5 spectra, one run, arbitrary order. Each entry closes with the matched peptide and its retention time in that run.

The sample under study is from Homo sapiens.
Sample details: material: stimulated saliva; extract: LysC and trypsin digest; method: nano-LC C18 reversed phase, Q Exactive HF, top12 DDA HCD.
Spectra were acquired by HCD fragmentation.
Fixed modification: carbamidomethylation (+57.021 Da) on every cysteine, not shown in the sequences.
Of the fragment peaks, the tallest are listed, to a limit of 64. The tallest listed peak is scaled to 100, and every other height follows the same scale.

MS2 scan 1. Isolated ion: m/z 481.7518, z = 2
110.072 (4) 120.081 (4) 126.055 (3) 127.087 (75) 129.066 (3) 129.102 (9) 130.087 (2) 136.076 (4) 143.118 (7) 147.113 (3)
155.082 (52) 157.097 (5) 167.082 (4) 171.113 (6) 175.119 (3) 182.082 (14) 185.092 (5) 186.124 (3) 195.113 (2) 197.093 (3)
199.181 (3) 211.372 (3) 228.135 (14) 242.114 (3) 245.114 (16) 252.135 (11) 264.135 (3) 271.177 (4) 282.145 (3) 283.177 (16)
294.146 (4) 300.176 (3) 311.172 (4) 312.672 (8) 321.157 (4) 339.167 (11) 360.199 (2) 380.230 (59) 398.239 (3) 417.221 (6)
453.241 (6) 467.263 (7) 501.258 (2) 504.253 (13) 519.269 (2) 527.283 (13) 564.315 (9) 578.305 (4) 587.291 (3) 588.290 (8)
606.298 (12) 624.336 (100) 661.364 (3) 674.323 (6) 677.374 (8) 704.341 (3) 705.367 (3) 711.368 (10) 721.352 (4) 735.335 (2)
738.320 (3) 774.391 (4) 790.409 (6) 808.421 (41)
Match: GPPSPPGQ(+0.98)PK
Chance of being right: 0.99
Runners-up: none in contention
Annotated peaks: {"y1": 147.113, "y5": 527.283, "y6": 624.336, "y6++": 312.672, "y7": 711.368, "y8": 808.421, "y9++": 453.241, "b2": 155.082, "b3": 252.135, "b4": 339.167, "y1-H2O": 129.102, "y1-NH3": 130.087, "y8-H2O": 790.409, "b4-H2O": 321.157, "a2": 127.087, "a4": 311.172, "int PS-CO": 157.097, "int PS-H2O": 167.082, "int PS": 185.092, "int PP": 195.113, "int PPS-H2O": 264.135, "int PPS": 282.145}
Eluted at 40.3 min

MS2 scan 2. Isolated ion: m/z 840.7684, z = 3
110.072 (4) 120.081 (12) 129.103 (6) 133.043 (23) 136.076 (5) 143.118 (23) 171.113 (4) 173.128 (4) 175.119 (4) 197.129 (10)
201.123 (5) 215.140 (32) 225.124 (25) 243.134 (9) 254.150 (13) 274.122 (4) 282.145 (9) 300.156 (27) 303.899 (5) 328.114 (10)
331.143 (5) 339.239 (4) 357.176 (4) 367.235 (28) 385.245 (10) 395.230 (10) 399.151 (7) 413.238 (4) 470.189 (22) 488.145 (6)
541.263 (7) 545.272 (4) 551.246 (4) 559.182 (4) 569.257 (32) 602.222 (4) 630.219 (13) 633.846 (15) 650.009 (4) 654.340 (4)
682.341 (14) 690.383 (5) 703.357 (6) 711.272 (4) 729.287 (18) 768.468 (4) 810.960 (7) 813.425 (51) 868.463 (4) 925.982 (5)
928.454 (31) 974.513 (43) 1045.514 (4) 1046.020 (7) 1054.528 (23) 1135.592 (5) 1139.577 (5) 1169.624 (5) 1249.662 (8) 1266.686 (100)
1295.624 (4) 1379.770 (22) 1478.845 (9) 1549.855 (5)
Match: ELGICPDDAAVIPIKN(+0.98)NRFYTI
Chance of being right: 0.95
Runners-up: none in contention
Annotated peaks: {"y6": 813.425, "y7": 928.454, "y9": 1169.624, "y10": 1266.686, "y10++": 633.846, "y11": 1379.770, "y11++": 690.383, "y12": 1478.845, "y14++": 810.960, "y16++": 925.982, "y17++": 974.513, "y18++": 1054.528, "y20++": 1139.577, "b2": 243.134, "b3": 300.156, "b4": 413.238, "y10-NH3": 1249.662, "y18-H2O++": 1045.514, "y18-NH3++": 1046.020, "b2-H2O": 225.124, "b3-H2O": 282.145, "b4-H2O": 395.230, "a2": 215.140, "a4": 385.245, "int LG-CO": 143.118, "int LG": 171.113, "int IC": 274.122, "int PDD": 328.114, "int GIC": 331.143, "int PIK": 339.239, "int DAAV": 357.176, "int PDDA": 399.151, "int PDDAA": 470.189, "int CPDD": 488.145, "int PDDAAV": 569.257, "immonium F": 120.081, "immonium C(cam)": 133.043, "immonium Y": 136.076}
Eluted at 138.4 min

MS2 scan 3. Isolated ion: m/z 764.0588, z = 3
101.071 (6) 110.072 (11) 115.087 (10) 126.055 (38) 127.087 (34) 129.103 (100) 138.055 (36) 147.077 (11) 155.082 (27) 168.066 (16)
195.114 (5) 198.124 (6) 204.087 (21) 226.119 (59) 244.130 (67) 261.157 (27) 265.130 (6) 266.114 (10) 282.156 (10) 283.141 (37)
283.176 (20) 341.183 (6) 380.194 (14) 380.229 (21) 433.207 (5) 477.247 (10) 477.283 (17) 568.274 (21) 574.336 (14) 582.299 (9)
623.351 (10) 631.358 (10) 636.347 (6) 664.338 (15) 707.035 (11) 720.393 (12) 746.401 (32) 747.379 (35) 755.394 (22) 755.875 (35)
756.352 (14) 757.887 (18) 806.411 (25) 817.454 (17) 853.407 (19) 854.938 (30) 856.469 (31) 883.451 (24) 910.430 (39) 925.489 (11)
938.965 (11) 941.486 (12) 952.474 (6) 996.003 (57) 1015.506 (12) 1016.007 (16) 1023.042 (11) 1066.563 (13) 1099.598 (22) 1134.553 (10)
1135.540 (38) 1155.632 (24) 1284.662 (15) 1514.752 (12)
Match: GNKPQGPPPPGKPQGPPPQ(+0.98)GDNK
Chance of being right: 0.99
Runners-up: none in contention
Annotated peaks: {"y2": 261.157, "y4": 433.207, "y7": 756.352, "y8": 853.407, "y9": 910.430, "y11": 1135.540, "y11++": 568.274, "y15": 1514.752, "y15++": 757.887, "y16++": 806.411, "y17++": 854.938, "y18++": 883.451, "y20++": 996.003, "y20+++": 664.338, "y21+++": 707.035, "b6": 582.299, "b12": 1155.632, "b21++": 1015.506, "y1-H2O": 129.103, "y2-NH3": 244.130, "y19-NH3++": 938.965, "b3-H2O": 282.156, "b3-NH3": 283.141, "b4-NH3": 380.194, "b10-NH3++": 477.247, "int PGK": 283.176, "int PPGK": 380.229, "int PPPGK": 477.283, "int PPPPGK": 574.336, "immonium Q": 101.071, "b21++ isotope": 1016.007}
Eluted at 39.6 min

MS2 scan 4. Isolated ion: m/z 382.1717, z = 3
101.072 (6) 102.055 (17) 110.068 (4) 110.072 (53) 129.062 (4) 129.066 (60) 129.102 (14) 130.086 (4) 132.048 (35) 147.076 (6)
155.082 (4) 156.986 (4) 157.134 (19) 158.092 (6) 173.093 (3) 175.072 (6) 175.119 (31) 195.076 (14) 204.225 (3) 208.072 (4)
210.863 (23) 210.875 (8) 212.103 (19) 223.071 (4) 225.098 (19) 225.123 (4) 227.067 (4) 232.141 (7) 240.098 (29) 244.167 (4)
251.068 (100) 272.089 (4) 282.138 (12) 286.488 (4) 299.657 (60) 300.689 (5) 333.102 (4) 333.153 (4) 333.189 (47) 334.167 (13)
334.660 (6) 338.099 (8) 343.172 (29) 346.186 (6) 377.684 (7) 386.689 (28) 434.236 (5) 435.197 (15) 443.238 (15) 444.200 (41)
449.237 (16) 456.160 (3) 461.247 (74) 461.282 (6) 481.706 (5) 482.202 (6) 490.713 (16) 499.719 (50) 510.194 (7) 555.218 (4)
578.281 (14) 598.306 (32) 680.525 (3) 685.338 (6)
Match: EQDSSHQTGR
Chance of being right: 0.99
Runners-up: none in contention
Annotated peaks: {"y1": 175.119, "y2": 232.141, "y3": 333.189, "y4": 461.247, "y5": 598.306, "y5++": 299.657, "y6": 685.338, "y6++": 343.172, "y7++": 386.689, "y8++": 444.200, "y1-NH3": 158.092, "y4-H2O": 443.238, "y6-H2O++": 334.167, "y6-NH3++": 334.660, "y7-H2O++": 377.684, "y8-H2O++": 435.197, "y9-NH3++": 499.719, "b2-H2O": 240.098, "a1": 102.055, "int SS-CO": 147.076, "int SS": 175.072, "int SH": 225.098, "immonium Q": 101.072, "immonium H": 110.072}
Eluted at 2.9 min

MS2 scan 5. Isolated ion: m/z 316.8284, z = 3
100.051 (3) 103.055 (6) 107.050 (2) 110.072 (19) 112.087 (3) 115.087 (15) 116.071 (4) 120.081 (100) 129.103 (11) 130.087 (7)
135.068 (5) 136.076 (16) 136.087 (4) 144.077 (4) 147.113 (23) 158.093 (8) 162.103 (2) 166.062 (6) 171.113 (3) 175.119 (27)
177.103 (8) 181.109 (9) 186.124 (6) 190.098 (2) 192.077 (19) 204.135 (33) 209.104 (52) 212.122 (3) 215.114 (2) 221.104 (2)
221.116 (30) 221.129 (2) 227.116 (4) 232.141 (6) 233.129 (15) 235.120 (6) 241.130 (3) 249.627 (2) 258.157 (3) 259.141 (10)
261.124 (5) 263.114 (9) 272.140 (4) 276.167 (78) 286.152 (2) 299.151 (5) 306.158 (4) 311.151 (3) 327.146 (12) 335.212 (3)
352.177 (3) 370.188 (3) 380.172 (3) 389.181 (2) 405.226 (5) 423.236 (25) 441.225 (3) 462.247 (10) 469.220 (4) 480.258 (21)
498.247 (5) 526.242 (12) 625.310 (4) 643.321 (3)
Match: AHPYGFTR
Chance of being right: 0.99
Runners-up: none in contention
Annotated peaks: {"y1": 175.119, "y2": 276.167, "y3": 423.236, "y3++": 212.122, "y4": 480.258, "y5": 643.321, "b2": 209.104, "b3": 306.158, "b4": 469.220, "b5": 526.242, "y1-NH3": 158.093, "y2-H2O": 258.157, "y2-NH3": 259.141, "y3-H2O": 405.226, "y4-H2O": 462.247, "y5-H2O": 625.310, "a2": 181.109, "a4": 441.225, "a5": 498.247, "parent-NH3+++": 311.151, "int PY-CO": 233.129, "int HP": 235.120, "int PY": 261.124, "immonium H": 110.072, "immonium R-NH3": 112.087, "immonium F": 120.081, "immonium Y": 136.076}
Eluted at 40.5 min